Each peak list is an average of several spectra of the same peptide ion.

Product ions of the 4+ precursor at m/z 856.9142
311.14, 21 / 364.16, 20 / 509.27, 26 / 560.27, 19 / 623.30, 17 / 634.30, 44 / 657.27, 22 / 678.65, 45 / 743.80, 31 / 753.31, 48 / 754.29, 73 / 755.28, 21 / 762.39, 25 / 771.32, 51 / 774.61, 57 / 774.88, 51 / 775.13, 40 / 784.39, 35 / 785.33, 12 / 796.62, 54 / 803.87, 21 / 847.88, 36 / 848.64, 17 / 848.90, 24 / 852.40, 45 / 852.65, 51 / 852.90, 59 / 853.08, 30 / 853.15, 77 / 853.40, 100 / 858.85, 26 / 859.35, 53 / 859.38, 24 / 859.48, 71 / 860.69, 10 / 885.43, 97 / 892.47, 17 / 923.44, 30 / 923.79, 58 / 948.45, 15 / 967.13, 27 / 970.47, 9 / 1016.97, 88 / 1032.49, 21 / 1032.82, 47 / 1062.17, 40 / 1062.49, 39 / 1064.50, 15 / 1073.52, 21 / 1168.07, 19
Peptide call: QNSPTENPPQSVLPSDKPSATSVDDAKPSESSK [probable]
Chemical formula: C142H230N40O58 | Monoisotopic mass: 3423.6278 Da | Bond coverage: 10 of 32
Peak labels: 634.30 y(6) | 762.39 y(7) | 948.45 y(9) | 1016.97 y(20)++ | 1073.52 y(21)++ | 853.08 y(25)+++ | 885.43 y(26)+++ | 923.44 y(27)+++ | 1032.49 y(30)+++ | 774.61 y(30)++++ | 657.27 b(6) | 771.32 b(7) | 1064.50 b(31)+++ | 753.31 b(7)-H2O | 754.29 b(7)-NH3 | 852.40 p-H2O++++ | 852.65 p-NH3++++ | 509.27 PPQSV internal | 755.28 b(7)-NH3 isotope | 774.88 y(30)++++ isotope | 775.13 y(30)++++ 2nd isotope | 852.90 p-NH3++++ isotope | 853.15 p-NH3++++ 2nd isotope | 853.40 p-NH3++++ 3rd isotope | 923.79 y(27)+++ isotope | 1032.82 y(30)+++ isotope

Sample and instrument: Sample: Zea mays. Fragmentation type: CID.